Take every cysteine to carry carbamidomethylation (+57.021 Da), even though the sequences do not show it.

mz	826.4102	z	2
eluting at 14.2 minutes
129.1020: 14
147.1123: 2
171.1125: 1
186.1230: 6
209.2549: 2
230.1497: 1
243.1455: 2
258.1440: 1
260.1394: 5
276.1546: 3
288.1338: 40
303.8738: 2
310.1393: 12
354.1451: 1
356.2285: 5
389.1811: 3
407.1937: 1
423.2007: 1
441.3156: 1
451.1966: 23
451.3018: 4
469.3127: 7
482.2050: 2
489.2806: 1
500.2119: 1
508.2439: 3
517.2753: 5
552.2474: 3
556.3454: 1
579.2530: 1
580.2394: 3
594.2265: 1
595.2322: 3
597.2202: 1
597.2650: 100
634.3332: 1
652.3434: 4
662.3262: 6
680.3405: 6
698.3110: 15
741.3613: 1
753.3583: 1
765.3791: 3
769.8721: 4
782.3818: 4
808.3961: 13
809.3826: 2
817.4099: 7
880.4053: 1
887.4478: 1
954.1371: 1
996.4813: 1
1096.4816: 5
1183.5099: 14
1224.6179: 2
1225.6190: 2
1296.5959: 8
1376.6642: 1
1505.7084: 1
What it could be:
1. LGGKLSSEDKETMEK | near certain
PTMs: none | Chemical formula: C68H118N18O27S | Monoisotopic mass: 1650.8135 Da | Mass error: -4.6 ppm | Explained intensity: 26% | Backbone bonds with an ion: 11 of 14 | Protein: Endoplasmic reticulum chaperone BiP (HSPA5, P11021) | Observed mass: 1650.806 Da | Residues the ladder does not order: G3-K4, S7-E8, K10-E11
Interpreted peaks: 147.11 -> y1; 276.15 -> y2; 407.19 -> y3; 508.24 -> y4; 765.38 -> y6; 880.41 -> y7; 1096.48 -> y9; 1183.51 -> y10; 1296.60 -> y11; 741.36 -> y13^2; 769.87 -> y14^2; 171.11 -> b2; 356.23 -> b4; 469.31 -> b5; 556.35 -> b6; 887.45 -> b9; 1376.66 -> b13; 1505.71 -> b14; 753.36 -> b14^2; 129.10 -> y1-18; 258.14 -> y2-18; 389.18 -> y3-18; 451.30 -> b5-18; 441.32 -> a5; 817.41 -> parent-18^2; 243.15 -> internal GGK

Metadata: The sample material stems from Homo sapiens. Sample conditions: material: right atrium biopsy; clinical group: mitral valve regurgitation; fraction: 12. Protease: trypsin. Measured on Q Exactive (HCD).